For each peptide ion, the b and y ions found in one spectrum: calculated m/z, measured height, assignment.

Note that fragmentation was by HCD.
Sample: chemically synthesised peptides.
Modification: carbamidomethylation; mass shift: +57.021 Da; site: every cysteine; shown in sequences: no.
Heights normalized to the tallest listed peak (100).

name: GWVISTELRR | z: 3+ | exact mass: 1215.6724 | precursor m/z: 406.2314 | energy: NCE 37
M/Z          RA           label
--------------------------------------
166.1137     1            y2 2+
175.1190     79           y1
222.6557     19           y3 2+
244.1080     100          b2
287.1770     3            y4 2+
331.2201     3            y2
337.7008     12           y5 2+
343.1765     3            b3
381.2169     54           y6 2+
437.7589     71           y7 2+
444.3041     9            y3
487.2931     59           y8 2+
543.2925     1            b5
573.3467     4            y4
674.3944     8            y5
761.4265     29           y6
874.5105     3            y7
//

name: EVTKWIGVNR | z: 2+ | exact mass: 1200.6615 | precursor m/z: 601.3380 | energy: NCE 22
M/Z          RA           label
--------------------------------------
175.1190     15           y1
229.1183     17           b2
436.7587     15           y7 2+
445.2518     41           y4
487.2825     62           y8 2+
536.8167     13           y9 2+
558.3358     39           y5
644.3402     25           b5
744.4152     100          y6
757.4243     20           b6
872.5101     16           y7
973.5578     32           y8
//

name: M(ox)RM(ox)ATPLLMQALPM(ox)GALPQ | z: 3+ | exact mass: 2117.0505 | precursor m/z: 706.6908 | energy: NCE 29
M/Z          RA           label
--------------------------------------
147.0764     100          y1
244.1292     81           y2
357.2133     4            y3
473.7461     14           b8 2+
539.2663     3            b9 2+
603.2956     7            b10 2+
623.2640     6            b5
638.8141     18           b11 2+
695.3562     5            b12 2+
729.3600     10           y7
842.4440     4            y8
946.4849     11           b8
986.0148     8            y18 2+
1389.7051    11           b12
//

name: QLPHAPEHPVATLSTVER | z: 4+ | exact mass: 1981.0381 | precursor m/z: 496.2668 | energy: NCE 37
M/Z          RA           label
--------------------------------------
175.1190     56           y1
202.1186     2            y3 2+
242.1499     14           b2
304.1559     58           b8 3+
304.1616     58           y2
403.2243     73           y7 2+
403.2299     73           y3
455.7301     12           b8 2+
476.2616     2            b4
504.2776     74           y4
547.2987     9            b5
553.7907     11           b10 2+
589.3093     7            b11 2+
591.3097     100          y5
603.3161     8            b17 3+
639.8331     3            b12 2+
704.3937     10           y6
773.3940     6            b7
805.4414     8            y7
876.4785     20           y8
910.4530     13           b8
1072.5997    10           y10
//

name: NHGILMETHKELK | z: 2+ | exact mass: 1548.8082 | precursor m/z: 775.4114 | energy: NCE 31
M/Z          RA           label
--------------------------------------
147.1128     10           y1
252.1091     100          b2
260.1969     8            y2
309.1306     39           b3
389.2395     10           y3
422.2146     30           b4
517.3344     14           y4
535.2987     13           b5
581.2953     11           b10 2+
645.8166     25           b11 2+
649.8605     7            y11 2+
654.3933     10           y5
666.3392     11           b6
702.3586     20           b12 2+
718.3900     18           y12 2+
755.4410     14           y6
795.3818     6            b7
884.4836     13           y7
1015.5241    28           y8
1128.6082    57           y9
1161.5834    6            b10
1241.6923    12           y10
1290.6260    5            b11
1298.7137    69           y11
//

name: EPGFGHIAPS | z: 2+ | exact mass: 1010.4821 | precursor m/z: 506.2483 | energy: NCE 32
M/Z          RA           label
--------------------------------------
203.1026     100          y2
227.1026     1            b2
274.1397     5            y3
284.1241     1            b3
364.6899     1            y7 2+
387.2238     1            y4
441.7271     1            y9 2+
524.2827     1            y5
581.3042     3            y6
625.2729     3            b6
728.3726     1            y7
738.3569     2            b7
785.3940     2            y8
809.3940     4            b8
//

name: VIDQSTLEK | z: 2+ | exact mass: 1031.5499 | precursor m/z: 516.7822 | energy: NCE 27
M/Z          RA           label
--------------------------------------
147.1128     2            y1
213.1598     26           b2
276.1554     2            y2
328.1867     4            b3
353.1925     1            y6 2+
389.2395     2            y3
410.7060     1            y7 2+
456.2453     1            b4
467.2480     5            y8 2+
490.2871     2            y4
543.2773     1            b5
577.3192     7            y5
644.3250     1            b6
705.3777     9            y6
757.4091     1            b7
820.4047     100          y7
886.4517     1            b8
933.4888     12           y8
//